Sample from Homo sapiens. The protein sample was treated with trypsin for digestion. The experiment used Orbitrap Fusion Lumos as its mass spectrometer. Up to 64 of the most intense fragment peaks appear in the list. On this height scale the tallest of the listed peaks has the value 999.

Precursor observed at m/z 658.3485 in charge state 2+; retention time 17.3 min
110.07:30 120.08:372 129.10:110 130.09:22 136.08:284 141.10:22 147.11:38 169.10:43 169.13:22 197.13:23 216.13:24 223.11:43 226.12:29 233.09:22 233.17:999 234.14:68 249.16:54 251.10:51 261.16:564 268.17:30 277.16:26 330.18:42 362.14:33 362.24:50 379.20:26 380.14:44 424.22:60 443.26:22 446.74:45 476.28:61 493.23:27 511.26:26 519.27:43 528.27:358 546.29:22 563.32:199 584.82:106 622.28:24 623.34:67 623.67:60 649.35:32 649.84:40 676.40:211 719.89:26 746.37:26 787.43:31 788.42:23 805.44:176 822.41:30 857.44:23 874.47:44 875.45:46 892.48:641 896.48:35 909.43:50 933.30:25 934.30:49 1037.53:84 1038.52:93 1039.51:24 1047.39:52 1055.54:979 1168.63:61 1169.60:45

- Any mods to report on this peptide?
  No modification to report.

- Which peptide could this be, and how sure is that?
  FLYSELSNKSK
Est. probability: 99%

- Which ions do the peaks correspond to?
  233.17 (a2); 1055.54 (y9); 892.48 (y8); 261.16 (b2); 120.08 (imm(F)); 528.27 (y9(2+)); 136.08 (imm(Y)); 676.40 (y6); 563.32 (y5); 805.44 (y7); 129.10 (y1-H2O); 584.82 (y10(2+)); 1038.52 (y9-NH3); 1037.53 (y9-H2O); 234.14 (y2); 476.28 (y4); 1168.63 (y10); 424.22 (b3); 249.16 (LY-CO internal); 251.10 (YS internal); 362.24 (y3); 875.45 (y8-NH3); 446.74 (y8(2+)); 380.14 (YSE internal); 874.47 (y8-H2O); 223.11 (YS-CO internal); 519.27 (y9-H2O(2+)); 330.18 (SNK internal); 649.84 (precursor-NH3(2+)); 147.11 (y1); 362.14 (YSE-H2O internal); 787.43 (y7-H2O); 822.41 (b7-H2O); 511.26 (b4); 277.16 (LY internal); 216.13 (y2-H2O); 622.28 (b5-H2O); 788.42 (y7-NH3); 130.09 (y1-NH3); 546.29 (y5-NH3); 233.09 (YS-H2O internal); 443.26 (LSNK internal)

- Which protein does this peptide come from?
  A-kinase anchor protein 4 (AKAP4, Q5JQC9), residues 301 to 311.